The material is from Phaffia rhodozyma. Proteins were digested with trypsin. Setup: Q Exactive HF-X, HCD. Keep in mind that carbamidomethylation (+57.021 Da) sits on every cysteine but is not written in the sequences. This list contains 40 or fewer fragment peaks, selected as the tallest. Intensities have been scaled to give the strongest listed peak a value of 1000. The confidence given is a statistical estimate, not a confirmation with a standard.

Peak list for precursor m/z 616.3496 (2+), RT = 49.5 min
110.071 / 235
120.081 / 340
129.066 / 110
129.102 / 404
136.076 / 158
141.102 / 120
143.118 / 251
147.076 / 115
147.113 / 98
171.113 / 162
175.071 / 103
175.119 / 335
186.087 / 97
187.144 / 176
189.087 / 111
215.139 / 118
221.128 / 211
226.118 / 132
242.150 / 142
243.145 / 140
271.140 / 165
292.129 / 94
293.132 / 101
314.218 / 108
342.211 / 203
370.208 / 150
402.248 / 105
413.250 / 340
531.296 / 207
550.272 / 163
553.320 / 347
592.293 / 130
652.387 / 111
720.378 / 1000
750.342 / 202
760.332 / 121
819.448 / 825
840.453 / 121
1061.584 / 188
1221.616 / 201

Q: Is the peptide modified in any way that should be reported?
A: Yes, the following: a diglycine remnant of ubiquitin on K3.

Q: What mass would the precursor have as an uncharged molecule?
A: Using (m/z − 1.00728) × 2, the mass is 1230.685 Da.

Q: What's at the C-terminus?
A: R (arginine).

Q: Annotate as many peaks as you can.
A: 175.12 = y(1) | 550.27 = y(5) | 720.38 = y(7) | 819.45 = y(8) | 1061.58 = y(9) | 531.30 = y(9)(2+) | 171.11 = b(2) | 413.25 = b(3) | 143.12 = a(2) | 314.22 = internal VK(gg)-28 | 342.21 = internal VK(gg) | 120.08 = imm F

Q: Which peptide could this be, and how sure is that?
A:
1. AVK(gg)VGINGFGR (prob. 99%)